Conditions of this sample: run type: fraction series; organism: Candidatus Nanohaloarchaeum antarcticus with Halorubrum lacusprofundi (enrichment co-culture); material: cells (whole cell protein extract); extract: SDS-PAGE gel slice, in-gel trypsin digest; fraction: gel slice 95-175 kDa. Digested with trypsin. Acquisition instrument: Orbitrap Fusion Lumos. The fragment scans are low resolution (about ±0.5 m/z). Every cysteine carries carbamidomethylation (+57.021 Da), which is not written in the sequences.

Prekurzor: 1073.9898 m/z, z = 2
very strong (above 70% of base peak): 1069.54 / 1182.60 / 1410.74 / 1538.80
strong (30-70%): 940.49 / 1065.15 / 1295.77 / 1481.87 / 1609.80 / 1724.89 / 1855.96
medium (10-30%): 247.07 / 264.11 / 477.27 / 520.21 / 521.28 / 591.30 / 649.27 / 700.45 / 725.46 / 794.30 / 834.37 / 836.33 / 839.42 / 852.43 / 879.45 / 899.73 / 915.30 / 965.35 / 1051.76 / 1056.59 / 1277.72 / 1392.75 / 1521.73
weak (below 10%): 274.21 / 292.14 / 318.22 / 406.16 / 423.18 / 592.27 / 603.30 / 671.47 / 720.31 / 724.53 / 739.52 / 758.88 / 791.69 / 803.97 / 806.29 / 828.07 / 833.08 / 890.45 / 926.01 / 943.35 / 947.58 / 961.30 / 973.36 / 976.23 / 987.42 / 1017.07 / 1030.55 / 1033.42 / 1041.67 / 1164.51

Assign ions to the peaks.
1538.80,y14
1069.54,y9
1182.60,y10
1410.74,y12
940.49,y8
1295.77,y11
1724.89,y16
1609.80,y15
1855.96,y17
1065.15,precursor-H2O(2+)
1481.87,y13
521.28,b4-NH3
834.37,b8-H2O
839.42,y7
649.27,b6-NH3
852.43,b8
725.46,y6
520.21,b4-H2O
477.27,y4
591.30,b5-H2O
1521.73,y14-NH3
264.11,a2
1392.75,y12-H2O
965.35,b9
1277.72,y11-H2O
720.31,b7-NH3
274.21,b2-H2O
292.14,b2
423.18,b3
406.16,b3-NH3

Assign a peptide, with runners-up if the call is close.
QYMDAGADIIETNTFNSTR
Assignment confidence: firm

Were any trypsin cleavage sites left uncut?
Missed cleavages: none.

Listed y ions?
y4, y6, y7, y8, y9, y10, y11, y12, y13, y14, y15, y16 and y17.

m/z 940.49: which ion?
Peak m/z 940.49 -> y8: the last 8 residues (TNTFNSTR), charge 1+.

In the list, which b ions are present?
b2, b3, b8 and b9.